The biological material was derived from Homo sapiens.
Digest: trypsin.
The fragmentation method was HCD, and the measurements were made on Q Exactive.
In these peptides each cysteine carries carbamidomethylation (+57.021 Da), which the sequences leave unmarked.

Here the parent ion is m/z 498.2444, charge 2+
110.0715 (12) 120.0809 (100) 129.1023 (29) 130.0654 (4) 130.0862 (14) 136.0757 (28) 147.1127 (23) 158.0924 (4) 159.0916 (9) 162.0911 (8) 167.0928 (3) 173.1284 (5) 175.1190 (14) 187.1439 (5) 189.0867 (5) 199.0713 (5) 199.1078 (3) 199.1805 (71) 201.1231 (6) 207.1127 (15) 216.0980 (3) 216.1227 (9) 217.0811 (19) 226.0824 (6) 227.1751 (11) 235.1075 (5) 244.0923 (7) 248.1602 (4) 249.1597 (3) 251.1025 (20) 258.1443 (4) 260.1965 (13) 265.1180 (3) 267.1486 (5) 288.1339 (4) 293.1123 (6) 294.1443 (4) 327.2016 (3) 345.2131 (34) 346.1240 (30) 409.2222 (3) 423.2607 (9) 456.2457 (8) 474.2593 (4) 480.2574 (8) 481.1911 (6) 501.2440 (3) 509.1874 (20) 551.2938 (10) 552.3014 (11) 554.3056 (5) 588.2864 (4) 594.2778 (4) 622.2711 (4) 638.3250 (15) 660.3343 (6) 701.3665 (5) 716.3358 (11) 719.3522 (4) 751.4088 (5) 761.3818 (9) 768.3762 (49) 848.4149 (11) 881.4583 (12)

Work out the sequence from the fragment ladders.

The precursor m/z of 498.2444 at charge 2+ translates to a neutral mass of 994.474 Da.

The y series goes from the C-terminus, and its starting value is water plus a proton (19.018):
y1 147.1127: +128.0949 = K
y2 248.1602: +101.0475 = T
y3 345.2131: +97.0529 = P
y4 474.2593: +129.0462 = E
y5 660.3343: +186.0750 = W
y6 761.3818: +101.0475 = T
y7 848.4149: +87.0331 = S
Spacing between the final y ion and MH+: 147.07 = F

Result: FSTWEPTK, 994.476 Da (calculated).

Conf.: near certain
Annotation:
- immonium F, 120.0809
- y_1-H2O, 129.1023
- y_1-NH3, 130.0862
- y_1, 147.1127
- immonium W, 159.0916
- a_2, 207.1127
- b_2, 235.1075
- y_2, 248.1602
- y_3-H2O, 327.2016
- y_3, 345.2131
- y_4-H2O, 456.2457
- y_4, 474.2593
- y_5, 660.3343
- y_6, 761.3818
- y_7, 848.4149